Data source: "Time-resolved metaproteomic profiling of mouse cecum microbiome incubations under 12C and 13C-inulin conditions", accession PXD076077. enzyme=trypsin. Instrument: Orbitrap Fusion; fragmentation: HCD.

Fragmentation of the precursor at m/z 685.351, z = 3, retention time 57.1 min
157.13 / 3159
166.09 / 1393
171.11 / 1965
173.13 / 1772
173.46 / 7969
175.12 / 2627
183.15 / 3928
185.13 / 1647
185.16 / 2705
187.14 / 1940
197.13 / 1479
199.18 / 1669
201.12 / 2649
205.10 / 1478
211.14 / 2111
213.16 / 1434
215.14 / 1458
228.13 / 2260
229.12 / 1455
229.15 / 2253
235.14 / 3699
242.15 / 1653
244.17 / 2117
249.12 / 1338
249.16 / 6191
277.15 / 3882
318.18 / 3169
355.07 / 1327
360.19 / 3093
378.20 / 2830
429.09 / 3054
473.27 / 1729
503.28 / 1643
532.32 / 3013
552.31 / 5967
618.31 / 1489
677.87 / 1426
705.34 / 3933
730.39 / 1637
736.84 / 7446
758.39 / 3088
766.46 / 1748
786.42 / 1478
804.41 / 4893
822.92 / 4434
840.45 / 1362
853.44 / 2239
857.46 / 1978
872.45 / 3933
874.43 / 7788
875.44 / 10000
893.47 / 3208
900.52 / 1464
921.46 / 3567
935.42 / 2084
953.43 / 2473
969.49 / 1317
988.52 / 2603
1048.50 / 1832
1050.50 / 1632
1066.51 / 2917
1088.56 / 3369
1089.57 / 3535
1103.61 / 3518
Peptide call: EHLSNLGDSLLAVSDGEVAK, probability 0.90
Share of listed intensity explained: 20%
Bonds covered: 7 of 19
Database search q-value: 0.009
Measured neutral mass: 2053.031 Da
Order not shown by the fragments: E1-S9, G16-K20
Identified fragments: y5 = 503.28; y6 = 618.31; y7 = 705.34; y8 = 804.41; y9 = 875.44; y10 = 988.52; b9 = 953.43; b10 = 1066.51; y2-NH3 = 201.12; b9-H2O = 935.42; b10-H2O = 1048.50